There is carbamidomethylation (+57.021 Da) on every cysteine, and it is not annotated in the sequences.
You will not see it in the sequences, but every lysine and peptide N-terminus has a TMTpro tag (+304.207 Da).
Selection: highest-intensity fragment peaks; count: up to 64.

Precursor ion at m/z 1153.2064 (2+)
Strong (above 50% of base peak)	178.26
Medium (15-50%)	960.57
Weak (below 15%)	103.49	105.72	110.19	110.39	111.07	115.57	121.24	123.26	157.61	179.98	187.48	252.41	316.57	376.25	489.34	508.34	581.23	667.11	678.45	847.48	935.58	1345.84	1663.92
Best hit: AITQELPSLLGSIGLGK 90%
PTMs: only the fixed ones | Formula: C92[13C]14H183N21[15N]4O30 | Intensity explained: 32% | Bond coverage: 7 of 16 | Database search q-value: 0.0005 | From protein: Sarcalumenin (Srl, Q7TQ48) | Protein positions: 433-449 | Neutral mass: 2304.398 Da | Order not shown by the fragments: T3-E5, P7-L10, G11-I13, G14-L15, G16-K17
Fragment assignments: 508.34 is y2 +GK; 678.45 is y4 +GL; 935.58 is y7 +GSI; 1345.84 is y11; 376.25 is b1 +A; 489.34 is b2 +I; 847.48 is b5 +TQE; 960.57 is b6 +L

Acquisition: The sample was sourced from Mus musculus. Sample conditions: material: heart. Peptides were produced with trypsin as the protease. Fragmentation was carried out by HCD, with Orbitrap Fusion Lumos as the instrument.